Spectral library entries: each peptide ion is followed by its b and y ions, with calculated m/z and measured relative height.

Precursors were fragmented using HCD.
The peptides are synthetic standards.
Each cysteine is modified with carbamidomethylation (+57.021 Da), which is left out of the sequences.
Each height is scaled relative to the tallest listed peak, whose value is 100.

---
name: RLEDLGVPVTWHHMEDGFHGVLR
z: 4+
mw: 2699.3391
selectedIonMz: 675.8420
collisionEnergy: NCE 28
m_z: [175.119, 291.180, 314.177, 342.687, 392.222, 393.224, 399.235, 433.208, 444.293, 450.738, 478.895, 514.262, 515.259, 574.604, 580.779, 581.352, 627.346, 633.846, 639.977, 649.309, 684.367, 717.838, 728.420, 783.436, 785.442, 810.878, 861.402, 900.469, 910.936, 958.460, 959.462, 1029.511, 1060.505, 1160.552, 1266.684, 1297.611]
h: [11, 22, 5, 6, 5, 21, 4, 4, 23, 6, 8, 20, 6, 11, 5, 9, 6, 4, 78, 30, 100, 24, 4, 70, 14, 12, 30, 7, 7, 9, 67, 6, 5, 9, 5, 10]
label: ["y1", "y5^2", "b5^2", "b6^2", "b7^2", "y7^2", "b3", "y11^3", "y4", "y8^2", "y12^3", "b4", "y9^2", "y14^3", "y10^2", "y5", "b5", "b11^2", "y16^3", "y11^2", "b6", "y12^2", "y6", "b7", "y7", "y13^2", "y14^2", "y8", "y15^2", "b16^2", "y16^2", "y9", "b18^2", "y10", "b11", "y11"]

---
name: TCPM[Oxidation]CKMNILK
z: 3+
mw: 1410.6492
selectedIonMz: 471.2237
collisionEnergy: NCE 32
m_z: [147.113, 260.197, 262.086, 373.281, 373.733, 453.749, 487.324, 520.195, 527.266, 575.793, 618.364, 655.808, 746.459, 906.490, 1039.383, 1053.525]
h: [36, 24, 34, 3, 1, 5, 5, 2, 19, 100, 10, 7, 7, 18, 1, 4]
label: ["y1", "y2", "b2", "y3", "y6^2", "y7^2", "y4", "b8^2", "y8^2", "y9^2", "y5", "y10^2", "y6", "y7", "b8", "y8"]

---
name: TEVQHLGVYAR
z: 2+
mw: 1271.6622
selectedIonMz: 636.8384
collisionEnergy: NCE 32
m_z: [175.119, 231.098, 246.156, 330.166, 408.230, 409.219, 458.225, 472.259, 508.288, 521.793, 565.309, 586.315, 595.283, 678.393, 708.367, 765.389, 815.452, 864.457, 943.511, 1027.521, 1042.579]
h: [12, 88, 5, 18, 32, 14, 6, 8, 7, 24, 90, 8, 20, 75, 10, 4, 100, 3, 47, 2, 26]
label: ["y1", "b2", "y2", "b3", "y7^2", "y3", "b4", "y8^2", "y4", "y9^2", "y5", "y10^2", "b5", "y6", "b6", "b7", "y7", "b8", "y8", "b9", "y9"]

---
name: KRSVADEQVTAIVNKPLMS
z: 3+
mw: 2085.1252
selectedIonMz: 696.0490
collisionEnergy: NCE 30
m_z: [106.050, 237.090, 329.188, 393.709, 447.227, 457.738, 507.272, 542.341, 557.796, 575.322, 593.315, 649.857, 657.368, 689.365, 699.391, 756.412, 786.410, 788.433, 820.460, 901.518, 914.469, 972.555, 1013.537, 1073.602, 1185.622]
h: [18, 26, 19, 15, 70, 77, 67, 16, 43, 40, 100, 41, 46, 77, 15, 10, 26, 81, 17, 51, 58, 40, 25, 44, 23]
label: ["y1", "y2", "b6^2", "b7^2", "y4", "b8^2", "b9^2", "b5", "b10^2", "y5", "b11^2", "b12^2", "b6", "y6", "b13^2", "b14^2", "b7", "y7", "b15^2", "y8", "b8", "y9", "b9", "y10", "b11"]

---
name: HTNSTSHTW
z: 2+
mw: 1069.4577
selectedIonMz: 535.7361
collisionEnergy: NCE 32
m_z: [205.097, 239.114, 306.145, 383.167, 433.691, 628.269]
h: [52, 100, 73, 74, 66, 78]
label: ["y1", "b2", "y2", "b7^2", "b8^2", "b6"]

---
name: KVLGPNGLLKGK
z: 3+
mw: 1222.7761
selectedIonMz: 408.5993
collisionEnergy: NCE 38
m_z: [147.113, 204.134, 223.160, 228.171, 279.702, 308.213, 332.229, 333.700, 341.255, 365.235, 398.276, 413.761, 442.272, 445.313, 495.329, 558.397, 609.372, 615.419, 666.393, 729.462, 826.515, 883.536]
h: [23, 100, 1, 7, 1, 1, 86, 1, 13, 1, 60, 13, 8, 74, 8, 11, 1, 27, 10, 21, 4, 8]
label: ["y1", "y2", "y4^2", "b2", "y5^2", "y6^2", "y3", "b7^2", "b3", "y7^2", "b4", "y8^2", "y9^2", "y4", "b5", "y5", "b6", "y6", "b7", "y7", "y8", "y9"]

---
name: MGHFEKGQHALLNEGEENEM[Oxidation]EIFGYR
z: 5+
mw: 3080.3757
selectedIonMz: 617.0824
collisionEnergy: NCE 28
m_z: [175.119, 189.069, 198.106, 271.640, 326.128, 328.182, 338.182, 351.496, 375.175, 392.703, 394.181, 395.204, 412.870, 450.564, 458.211, 466.221, 473.197, 488.579, 526.740, 530.742, 531.593, 542.272, 550.600, 562.259, 587.763, 593.614, 602.239, 618.801, 636.628, 652.285, 655.356, 674.643, 675.343, 717.657, 730.334, 732.364, 766.669, 784.399, 796.886, 809.683, 825.396, 889.918, 915.407, 915.414, 931.434, 954.439, 1011.460, 1052.473, 1060.477, 1075.982, 1123.510, 1149.499, 1174.520, 1214.021, 1236.594]
h: [9, 1, 1, 7, 7, 3, 5, 1, 3, 1, 1, 47, 4, 2, 1, 4, 3, 11, 3, 2, 9, 100, 6, 14, 2, 3, 2, 24, 2, 1, 18, 2, 18, 5, 1, 17, 1, 14, 7, 1, 7, 6, 1, 1, 4, 4, 3, 1, 1, 3, 1, 1, 1, 1, 1]
label: ["y1", "b2", "y3^2", "y4^2", "b3", "y5^2", "y2", "b9^3", "b10^3", "y6^2", "b7^2", "y3", "b11^3", "b12^3", "b8^2", "y7^2", "b4", "b13^3", "b9^2", "y8^2", "b14^3", "y4", "b15^3", "b10^2", "y9^2", "b16^3", "b5", "b11^2", "b17^3", "y10^2", "y5", "b18^3", "b12^2", "b19^3", "b6", "b13^2", "b20^3", "y6", "b14^2", "b21^3", "b15^2", "b16^2", "b24^3", "b8", "y7", "b17^2", "b18^2", "b9", "y8", "b19^2", "b10", "b20^2", "y9", "b21^2", "b11"]

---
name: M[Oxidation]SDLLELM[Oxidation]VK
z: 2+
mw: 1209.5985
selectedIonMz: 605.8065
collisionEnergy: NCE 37
m_z: [147.113, 235.075, 246.181, 350.102, 374.717, 393.217, 463.186, 506.301, 576.270, 635.343, 705.312, 748.427, 818.396, 861.511, 976.538, 1063.570]
h: [30, 100, 37, 93, 2, 57, 17, 57, 4, 74, 5, 63, 2, 17, 12, 8]
label: ["y1", "b2", "y2", "b3", "y6^2", "y3", "b4", "y4", "b5", "y5", "b6", "y6", "b7", "y7", "y8", "y9"]

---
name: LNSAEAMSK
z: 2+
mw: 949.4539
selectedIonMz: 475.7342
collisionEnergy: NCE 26
m_z: [147.113, 228.134, 234.145, 315.166, 362.171, 365.185, 419.192, 436.222, 565.265, 636.302, 723.334, 837.377]
h: [3, 32, 10, 5, 2, 8, 2, 15, 28, 21, 100, 46]
label: ["y1", "b2", "y2", "b3", "y7^2", "y3", "y8^2", "y4", "y5", "y6", "y7", "y8"]

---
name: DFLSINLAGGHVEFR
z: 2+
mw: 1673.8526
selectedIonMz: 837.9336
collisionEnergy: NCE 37
m_z: [175.119, 263.103, 322.187, 376.187, 801.400, 872.437, 985.521, 1099.564, 1212.648, 1299.680]
h: [38, 87, 39, 37, 64, 100, 43, 68, 28, 42]
label: ["y1", "b2", "y2", "b3", "y7", "y8", "y9", "y10", "y11", "y12"]